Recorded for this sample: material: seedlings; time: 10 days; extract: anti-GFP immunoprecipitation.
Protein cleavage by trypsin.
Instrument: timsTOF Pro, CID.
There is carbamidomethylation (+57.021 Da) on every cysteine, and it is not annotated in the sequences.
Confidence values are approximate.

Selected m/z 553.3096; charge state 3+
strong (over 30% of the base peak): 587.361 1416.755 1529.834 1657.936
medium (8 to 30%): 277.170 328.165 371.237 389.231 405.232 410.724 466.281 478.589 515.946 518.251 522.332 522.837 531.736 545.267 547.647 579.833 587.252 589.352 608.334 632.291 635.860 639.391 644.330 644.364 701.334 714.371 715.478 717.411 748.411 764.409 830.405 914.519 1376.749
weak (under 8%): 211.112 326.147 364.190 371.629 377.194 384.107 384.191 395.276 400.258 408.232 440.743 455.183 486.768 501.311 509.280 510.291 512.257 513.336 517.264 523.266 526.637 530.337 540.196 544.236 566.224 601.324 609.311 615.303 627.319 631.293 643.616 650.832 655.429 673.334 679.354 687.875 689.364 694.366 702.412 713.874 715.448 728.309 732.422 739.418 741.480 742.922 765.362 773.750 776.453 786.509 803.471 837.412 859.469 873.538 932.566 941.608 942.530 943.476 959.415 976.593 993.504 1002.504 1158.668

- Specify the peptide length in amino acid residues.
  Length: 15 residues.

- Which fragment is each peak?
  y4+: 530.337
y5+: 587.361
y6+: 715.448
y8+: 873.538
y11+: 1158.668
y11++: 579.833
y12++: 644.364
y13+: 1416.755
y14+: 1529.834
b3+: 371.237
b5+: 615.303
b9+: 943.476
prec-NH3+++: 547.647
prec+: 1657.936

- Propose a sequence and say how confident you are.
  KLEEDLGSAKGEILR (confidence 98%)

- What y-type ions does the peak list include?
  y4, y5, y6, y8, y11, y12, y13 and y14.

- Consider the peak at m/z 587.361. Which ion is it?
  The peak at m/z 587.361 comes from y5+, that is, the last 5 residues (GEILR), charge 1+.